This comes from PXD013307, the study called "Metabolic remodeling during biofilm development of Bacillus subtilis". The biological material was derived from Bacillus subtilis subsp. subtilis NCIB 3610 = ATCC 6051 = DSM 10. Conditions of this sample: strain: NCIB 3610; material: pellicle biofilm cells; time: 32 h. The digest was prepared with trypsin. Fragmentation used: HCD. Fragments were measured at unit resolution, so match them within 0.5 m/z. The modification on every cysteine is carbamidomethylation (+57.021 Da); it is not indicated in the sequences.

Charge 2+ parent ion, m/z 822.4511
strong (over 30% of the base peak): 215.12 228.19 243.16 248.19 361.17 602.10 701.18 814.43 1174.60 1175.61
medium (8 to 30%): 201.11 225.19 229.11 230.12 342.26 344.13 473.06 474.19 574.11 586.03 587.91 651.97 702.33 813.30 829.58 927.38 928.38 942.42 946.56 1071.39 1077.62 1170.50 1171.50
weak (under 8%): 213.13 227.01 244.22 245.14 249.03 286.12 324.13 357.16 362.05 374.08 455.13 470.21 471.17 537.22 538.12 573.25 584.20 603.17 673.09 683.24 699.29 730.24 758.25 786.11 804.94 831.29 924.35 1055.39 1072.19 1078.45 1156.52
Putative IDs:
1) EIVKPMDEEVIITK (confident, 99%)
PTMs: none
Calculated mass: 1642.8852 Da
Matched intensity: 63%
Bond coverage: 11 of 13
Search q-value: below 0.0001
Residues whose order the peaks leave open: E1-I2, T13-K14
Peak identities:
- y2, 248.19
- y3, 361.17
- y5, 573.25
- y7, 831.29
- y8, 946.56
- y9, 1077.62
- y10, 1174.60
- y10^2+, 587.91
- y11^2+, 651.97
- y12^2+, 701.18
- b2, 243.16
- b3, 342.26
- b4, 470.21
- b8, 942.42
- b9, 1071.39
- b10, 1170.50
- b10^2+, 586.03
- y2-H2O, 230.12
- y3-NH3, 344.13
- y10-H2O, 1156.52
- b2-H2O, 225.19
- b3-H2O, 324.13
- b8-H2O, 924.35
- a2, 215.12
- y3 iso1, 362.05
- y9 iso1, 1078.45
- b10 iso1, 1171.50
- y10 iso1, 1175.61